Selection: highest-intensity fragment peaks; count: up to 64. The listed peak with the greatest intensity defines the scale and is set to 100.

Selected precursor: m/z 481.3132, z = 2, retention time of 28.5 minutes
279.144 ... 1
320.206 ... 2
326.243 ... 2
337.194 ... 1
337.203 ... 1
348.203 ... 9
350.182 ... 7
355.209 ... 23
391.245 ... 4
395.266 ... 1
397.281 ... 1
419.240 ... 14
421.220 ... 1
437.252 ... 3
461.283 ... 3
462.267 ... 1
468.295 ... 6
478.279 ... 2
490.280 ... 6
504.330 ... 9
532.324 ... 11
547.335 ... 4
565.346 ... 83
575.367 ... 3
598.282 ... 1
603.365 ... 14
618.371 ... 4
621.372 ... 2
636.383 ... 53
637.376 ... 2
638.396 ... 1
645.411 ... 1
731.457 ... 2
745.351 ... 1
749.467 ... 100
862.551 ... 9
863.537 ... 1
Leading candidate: VILAPLHAK
ID confidence: very strong
Modified residues: none
Elemental formula: C46H80N12O10
Intensity explained: 77%
Bond coverage: 6 of 8
Precursor neutral mass: 960.612 Da
Order taken from the database: H7-K9
Interpreted peaks:
* 749.467 = y7
* 565.346 = y5
* 636.383 = y6
* 355.209 = y3
* 419.240 = APLH internal
* 862.551 = y8
* 348.203 = PLH internal
* 468.295 = y4
* 326.243 = b3
* 395.266 = ILAP internal
* 397.281 = b4

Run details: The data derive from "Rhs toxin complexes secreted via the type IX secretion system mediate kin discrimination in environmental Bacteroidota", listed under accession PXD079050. Origin (species): Chryseobacterium nematophagum. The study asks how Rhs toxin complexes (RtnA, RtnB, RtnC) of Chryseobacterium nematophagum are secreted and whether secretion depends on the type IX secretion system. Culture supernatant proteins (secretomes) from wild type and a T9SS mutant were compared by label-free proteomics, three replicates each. Recorded for this sample: material: culture supernatant (secreted proteins); time: overnight culture; extract: TCA precipitation. Protease used: trypsin. MS/MS acquired on timsTOF HT.